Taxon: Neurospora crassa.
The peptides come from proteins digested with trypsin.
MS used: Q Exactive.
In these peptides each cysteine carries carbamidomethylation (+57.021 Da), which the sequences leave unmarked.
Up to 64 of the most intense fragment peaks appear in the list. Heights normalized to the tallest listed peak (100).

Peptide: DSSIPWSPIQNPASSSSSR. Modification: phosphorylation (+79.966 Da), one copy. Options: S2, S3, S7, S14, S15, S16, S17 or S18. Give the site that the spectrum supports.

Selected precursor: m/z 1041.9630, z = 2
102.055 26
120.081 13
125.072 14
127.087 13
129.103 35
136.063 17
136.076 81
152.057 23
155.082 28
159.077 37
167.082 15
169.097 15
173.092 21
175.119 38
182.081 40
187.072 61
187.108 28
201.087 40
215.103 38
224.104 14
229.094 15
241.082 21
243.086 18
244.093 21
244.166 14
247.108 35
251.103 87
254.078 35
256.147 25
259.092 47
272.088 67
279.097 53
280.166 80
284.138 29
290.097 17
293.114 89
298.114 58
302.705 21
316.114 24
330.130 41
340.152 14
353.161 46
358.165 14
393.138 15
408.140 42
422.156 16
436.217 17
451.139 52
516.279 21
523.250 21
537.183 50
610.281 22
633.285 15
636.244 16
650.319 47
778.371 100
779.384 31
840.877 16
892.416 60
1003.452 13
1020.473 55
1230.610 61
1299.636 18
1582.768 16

Site = S7; peptide = DSSIPWS(+79.97)PIQNPASSSSSR. Judged by b3 at 290.097 and y15²⁺ at 840.877, the fit is to S7 and not to S3. The ion evidence from b3 at 290.097 and y15²⁺ at 840.877 matches a modified S7 and not a modification on S2. What is seen for y8 at 778.371, y9 at 892.416 and y12 at 1230.610 fits S7 and does not fit S14.

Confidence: firm
Assignments: y1 at 175.12; b3-H2O at 272.09; b3 at 290.10; y4 at 436.22; internal PWS(+79.97) at 451.14; y5 at 523.25; y6 at 610.28; y13-H3PO4²⁺ at 650.32; y8 at 778.37; y15²⁺ at 840.88; y9 at 892.42; y10-NH3 at 1003.45; y10 at 1020.47; y12 at 1230.61; y13-H3PO4 at 1299.64; y15-H3PO4 at 1582.77